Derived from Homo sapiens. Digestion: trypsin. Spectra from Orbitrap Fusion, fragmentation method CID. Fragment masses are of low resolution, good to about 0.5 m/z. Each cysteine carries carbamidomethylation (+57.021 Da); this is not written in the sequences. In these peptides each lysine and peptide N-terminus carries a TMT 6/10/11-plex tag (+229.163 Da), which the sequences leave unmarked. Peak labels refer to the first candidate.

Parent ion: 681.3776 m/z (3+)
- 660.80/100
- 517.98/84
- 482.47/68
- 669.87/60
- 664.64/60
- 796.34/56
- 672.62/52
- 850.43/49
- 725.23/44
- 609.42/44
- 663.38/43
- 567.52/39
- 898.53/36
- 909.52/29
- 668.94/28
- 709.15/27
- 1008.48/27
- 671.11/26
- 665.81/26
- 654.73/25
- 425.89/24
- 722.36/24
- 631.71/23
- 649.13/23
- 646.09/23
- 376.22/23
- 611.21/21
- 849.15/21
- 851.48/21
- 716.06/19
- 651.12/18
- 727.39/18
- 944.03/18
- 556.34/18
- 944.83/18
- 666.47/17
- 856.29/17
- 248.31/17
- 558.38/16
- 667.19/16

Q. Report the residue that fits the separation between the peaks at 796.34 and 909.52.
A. Gap: 113.18 | Match: leucine or isoleucine (L/I) | Residue mass: 113.08

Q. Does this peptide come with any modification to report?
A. No modifications to list.

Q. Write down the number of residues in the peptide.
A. 16 residues.

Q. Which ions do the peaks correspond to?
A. y5 (611.21), y6 +N (725.23), y7 +A (796.34), y8 +L (909.52), y9 +V (1008.48), y12(2+) +QIA (660.80), y15(2+) +FMI (856.29), b3 +TFM (609.42), b4 +I (722.36), b5 +Q (850.43), b5(2+) (425.89), b8(2+) +IAV (567.52), b13(2+) (849.15), b8-H2O(2+) (558.38), b5 13C (851.48)

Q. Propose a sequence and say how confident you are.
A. TFMIQIAVLANHQNGR
Probability correct: 99%
Close rivals: none close